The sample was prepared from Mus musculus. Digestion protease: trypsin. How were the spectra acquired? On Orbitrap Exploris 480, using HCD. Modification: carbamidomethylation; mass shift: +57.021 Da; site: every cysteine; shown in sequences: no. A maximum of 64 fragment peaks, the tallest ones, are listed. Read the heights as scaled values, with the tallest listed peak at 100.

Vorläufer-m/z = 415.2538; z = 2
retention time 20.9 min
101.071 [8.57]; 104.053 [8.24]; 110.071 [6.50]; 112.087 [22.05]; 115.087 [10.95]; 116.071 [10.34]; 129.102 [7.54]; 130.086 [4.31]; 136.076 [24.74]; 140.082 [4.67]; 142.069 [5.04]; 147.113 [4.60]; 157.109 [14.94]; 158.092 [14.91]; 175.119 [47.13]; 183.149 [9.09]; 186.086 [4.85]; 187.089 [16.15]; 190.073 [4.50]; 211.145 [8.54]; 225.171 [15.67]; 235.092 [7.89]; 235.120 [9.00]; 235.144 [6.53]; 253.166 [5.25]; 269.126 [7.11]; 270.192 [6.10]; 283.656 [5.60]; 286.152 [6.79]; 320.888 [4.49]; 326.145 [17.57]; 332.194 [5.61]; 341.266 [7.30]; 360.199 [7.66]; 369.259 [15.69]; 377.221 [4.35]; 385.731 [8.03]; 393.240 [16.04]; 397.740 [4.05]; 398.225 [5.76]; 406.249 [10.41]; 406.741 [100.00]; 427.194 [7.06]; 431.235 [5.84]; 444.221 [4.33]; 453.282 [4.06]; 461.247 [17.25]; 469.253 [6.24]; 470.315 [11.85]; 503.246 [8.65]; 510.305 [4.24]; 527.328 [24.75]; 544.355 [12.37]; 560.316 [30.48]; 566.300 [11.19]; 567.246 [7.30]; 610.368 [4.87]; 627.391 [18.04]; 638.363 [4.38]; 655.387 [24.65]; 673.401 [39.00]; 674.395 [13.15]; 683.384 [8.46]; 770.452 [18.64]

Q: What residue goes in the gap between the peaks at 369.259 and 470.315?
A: Observed difference: 101.056. Matching residue: threonine (T). Residue mass: 101.048.

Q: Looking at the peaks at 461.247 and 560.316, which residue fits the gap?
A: The spacing comes out at 99.069. That corresponds to valine (V), residue mass 99.068.

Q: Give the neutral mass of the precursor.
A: The m/z less the proton mass (1.00728), all multiplied by 2, is 828.493 Da.

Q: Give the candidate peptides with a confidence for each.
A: RLVTGQR (0.99)

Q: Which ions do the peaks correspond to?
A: Imm-Q (101.071), Imm-R-NH3 (112.087), y1-H2O (157.109), y1-NH3 (158.092), y1 (175.119), int(GQ) (186.086), b2-NH3 (253.166), b2 (270.192), y2-NH3 (286.152), a3 (341.266), y3 (360.199), b3 (369.259), precursor-H2O^2 (406.249), precursor-NH3^2 (406.741), y4-NH3 (444.221), b4-NH3 (453.282), y4 (461.247), b4 (470.315), b5-NH3 (510.305), b5 (527.328), y5 (560.316), a6 (627.391), b6-NH3 (638.363), b6 (655.387), y6 (673.401)

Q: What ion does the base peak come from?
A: The ion precursor-NH3^2 gives the peak at m/z 406.741; it corresponds to the whole peptide after loss of ammonia.

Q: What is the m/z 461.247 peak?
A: Assignment for m/z 461.247: y4, i.e. the last 4 residues (TGQR), charge 1+.

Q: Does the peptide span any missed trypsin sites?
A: 1 found, after R1.